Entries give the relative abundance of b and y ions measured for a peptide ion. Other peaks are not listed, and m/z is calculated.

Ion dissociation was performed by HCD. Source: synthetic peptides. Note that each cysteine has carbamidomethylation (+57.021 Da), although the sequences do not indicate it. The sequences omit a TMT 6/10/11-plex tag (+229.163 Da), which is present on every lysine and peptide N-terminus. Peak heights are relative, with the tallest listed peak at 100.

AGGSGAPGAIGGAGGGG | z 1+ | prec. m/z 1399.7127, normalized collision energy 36
133.061 2 y2
190.082 1 y3
247.104 4 y4
301.207 21 b1
318.141 3 y5
358.229 12 b2
375.162 3 y6
415.250 14 b3
432.184 11 y7
502.282 25 b4
545.268 5 y8
559.304 77 b5
616.305 2 y9
630.341 100 b6
673.326 1 y10
727.394 5 b7
770.379 24 y11
784.415 39 b8
841.416 1 y12
855.452 57 b9
968.536 14 b10
1025.558 7 b11
1082.579 7 b12
1153.616 3 b13
1210.638 3 b14
1267.659 1 b15

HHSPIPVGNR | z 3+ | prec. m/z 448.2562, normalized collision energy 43
175.119 21 y1
252.648 21 b2(2+)
271.656 7 y5(2+)
296.164 56 b3(2+)
344.690 25 b4(2+)
346.183 20 y3
367.229 100 b1
445.252 26 y4
504.288 15 b2
542.305 99 y5
591.320 18 b3
655.389 3 y6
752.441 11 y7

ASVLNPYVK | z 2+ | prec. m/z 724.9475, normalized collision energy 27
301.207 38 b1
368.234 3 y4(2+)
376.276 80 y1
388.239 27 b2
425.255 3 y5(2+)
475.344 21 y2
487.308 55 b3
600.392 58 b4
638.407 7 y3
714.435 92 b5
735.460 100 y4
811.488 4 b6
849.503 34 y5
962.587 24 y6
974.551 9 b7
1073.619 16 b8
1148.688 12 y8

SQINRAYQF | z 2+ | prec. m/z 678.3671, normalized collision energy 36
166.086 10 y1
294.145 13 y2
317.202 35 b1
414.748 59 b5(2+)
445.261 65 b2
450.267 25 b6(2+)
457.208 7 y3
531.798 38 b7(2+)
558.345 67 b3
595.828 100 b8(2+)
672.388 46 b4
684.346 13 y5
798.389 26 y6
828.489 7 b5
899.526 6 b6
911.473 29 y7
1039.532 48 y8
1062.589 20 b7

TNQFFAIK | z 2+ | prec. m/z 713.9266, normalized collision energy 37
331.218 16 b1
376.276 100 y1
445.261 12 b2
489.360 30 y2
560.397 21 y3
573.319 23 b3
707.465 21 y4
720.388 24 b4
854.534 13 y5
867.456 20 b5
938.493 32 b6
982.592 4 y6
1051.577 11 b7
1096.635 8 y7

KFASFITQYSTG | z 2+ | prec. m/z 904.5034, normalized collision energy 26
177.087 3 y2
264.119 2 y3
427.182 4 y4
555.241 3 y5
576.863 19 b6(2+)
587.428 3 b1
627.387 20 b7(2+)
656.289 4 y6
691.416 96 b8(2+)
734.497 2 b2
772.948 100 b9(2+)
805.534 4 b3
816.464 87 b10(2+)
866.987 29 b11(2+)
892.566 4 b4
1039.634 9 b5
1152.718 22 b6
1253.766 16 b7
1381.824 13 b8
1544.888 3 b9

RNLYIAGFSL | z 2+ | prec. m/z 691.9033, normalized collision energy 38
132.102 16 y1
219.134 54 y2
366.202 3 y3
386.271 6 b1
445.276 34 b5(2+)
480.795 38 b6(2+)
500.314 6 b2
509.306 100 b7(2+)
582.840 35 b8(2+)
613.398 6 b3
626.356 29 b9(2+)
776.462 26 b4
889.546 16 b5
960.583 13 b6
1017.604 46 b7
1164.673 9 b8
1251.705 2 b9

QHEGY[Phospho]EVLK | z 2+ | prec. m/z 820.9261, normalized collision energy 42
358.229 100 b1
376.276 90 y1
462.694 7 b5(2+)
489.360 42 y2
495.288 46 b2
527.216 5 b6(2+)
588.428 26 y3
624.330 43 b3
642.315 7 y8(2+)
681.352 12 b4
717.471 13 y4
924.381 8 b5
1017.522 19 y6
1053.424 18 b6
1152.492 8 b7
1283.623 6 y8

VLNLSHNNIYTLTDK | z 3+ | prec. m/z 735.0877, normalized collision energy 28
329.239 2 b1
376.276 19 y1
447.274 12 b6(2+)
491.303 17 y2
504.295 33 b7(2+)
556.366 2 b3
561.317 98 b8(2+)
592.350 43 y3
617.859 100 b9(2+)
669.450 5 b4
699.391 33 b10(2+)
705.434 21 y4
724.391 5 y10(2+)
749.914 14 b11(2+)
756.482 12 b5
806.482 36 y5
893.541 5 b6
914.494 2 b14(2+)
969.545 36 y6
1082.630 5 y7
1196.672 5 y8
1310.715 2 y9

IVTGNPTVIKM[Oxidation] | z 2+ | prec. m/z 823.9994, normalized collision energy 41
166.053 2 y1
343.254 100 b1
442.323 63 b2
523.311 5 y2
543.370 35 b3
600.392 34 b4
636.395 5 y3
714.435 89 b5
741.476 6 b10(2+)
811.488 8 b6
912.535 33 b7
933.564 4 y6
1011.604 30 b8
1124.688 19 b9

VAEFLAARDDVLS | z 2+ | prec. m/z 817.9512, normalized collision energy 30
329.239 44 b1
400.276 22 b2
529.318 22 b3
601.840 22 b9(2+)
659.354 100 b10(2+)
676.387 11 b4
708.888 33 b11(2+)
765.430 56 b12(2+)
789.471 11 b5
860.508 11 b6

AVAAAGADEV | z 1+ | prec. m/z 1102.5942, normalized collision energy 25
301.207 21 b1
400.276 48 b2
471.313 57 b3
490.214 3 y5
542.350 86 b4
561.251 4 y6
613.387 91 b5
632.289 4 y7
670.409 34 b6
703.326 4 y8
741.446 58 b7
802.394 5 y9
856.473 100 b8
985.515 68 b9

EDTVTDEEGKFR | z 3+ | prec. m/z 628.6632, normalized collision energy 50
175.119 60 y1
322.187 12 y2
359.213 37 b1
368.737 9 y4(2+)
433.258 4 y5(2+)
474.240 100 b2
497.780 6 y6(2+)
575.287 57 b3
674.356 13 b4
736.467 8 y4
775.404 4 b5
865.509 2 y5
890.430 11 b6
994.552 5 y6
1019.473 1 b7
1109.579 2 y7
1210.627 3 y8